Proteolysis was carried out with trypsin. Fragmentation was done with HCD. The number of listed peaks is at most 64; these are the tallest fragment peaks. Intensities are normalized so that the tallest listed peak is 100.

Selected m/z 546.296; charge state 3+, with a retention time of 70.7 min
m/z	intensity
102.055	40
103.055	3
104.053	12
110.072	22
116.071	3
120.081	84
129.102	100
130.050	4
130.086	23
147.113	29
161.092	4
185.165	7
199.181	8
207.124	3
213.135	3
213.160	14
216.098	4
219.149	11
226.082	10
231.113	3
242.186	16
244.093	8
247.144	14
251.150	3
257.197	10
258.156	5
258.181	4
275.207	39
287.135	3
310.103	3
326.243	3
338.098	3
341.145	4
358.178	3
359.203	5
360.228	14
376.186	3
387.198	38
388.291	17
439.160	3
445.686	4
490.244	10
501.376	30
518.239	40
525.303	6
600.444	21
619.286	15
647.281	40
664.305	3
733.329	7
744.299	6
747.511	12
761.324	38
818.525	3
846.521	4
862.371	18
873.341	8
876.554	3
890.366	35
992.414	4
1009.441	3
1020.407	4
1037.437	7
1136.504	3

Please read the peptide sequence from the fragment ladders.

Neutral precursor mass: 1635.866 Da, from m/z 546.296 at charge 3+.

Reading from the C-terminal end, the y series starts at water plus a proton (19.018):
y1 147.113: +128.095 = K
y2 275.207: +128.094 = K
y3 388.291: +113.084 = L/I
y4 501.376: +113.085 = L/I
y5 600.444: +99.068 = V
y6 747.511: +147.067 = F
y7 876.554: +129.043 = E
MH+ - last y ion: 760.32 = a stretch of undetermined residues

From the N-terminus, the b series, with one proton (1.007) as its origin:
b2 258.156: +257.149 = maybe E + K, or R + T; order not shown
b3 387.198: +129.042 = E
b4 518.239: +131.041 = M
b5 647.281: +129.042 = E
b6 761.324: +114.043 = N
b7 890.366: +129.042 = E
b8 1037.437: +147.071 = F
b9 1136.504: +99.067 = V

Partial sequence: <257.149>EMENEFVLLKK. L stands for leucine or isoleucine, which have the same mass.

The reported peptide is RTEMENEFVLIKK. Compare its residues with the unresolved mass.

257.149 Da is RT, whose residues add up to 257.149.
Total: 1635.865 Da calculated, 1635.866 Da from the precursor.

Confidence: 0.99
Ions assigned: 129.102 [y1-H2O], 120.081 [F immonium], 102.055 [E immonium], 518.239 [b4], 647.281 [b5], 275.207 [y2], 761.324 [b6], 387.198 [b3], 890.366 [b7], 501.376 [y4], 147.113 [y1], 130.086 [y1-NH3], 600.444 [y5], 862.371 [a7], 388.291 [y3], 242.186 [int. IK], 619.286 [a5], 247.144 [int. FV], 213.160 [int. VL], 360.228 [int. FVL], 104.053 [M immonium], 747.511 [y6], 219.149 [int. FV-CO], 226.082 [int. EN-H2O], 257.197 [y2-H2O], 490.244 [a4], 873.341 [b7-NH3], 244.093 [int. EN], 185.165 [int. VL-CO], 1037.437 [b8], 733.329 [a6], 744.299 [b6-NH3], 359.203 [a3], 258.156 [b2], 258.181 [y2-NH3], 445.686 [b7++], 1020.407 [b8-NH3], 216.098 [int. EN-CO], 1009.441 [a8], 376.186 [int. EFV], 1136.504 [b9], 358.178 [int. EFV-H2O], 876.554 [y7], 326.243 [int. VLI]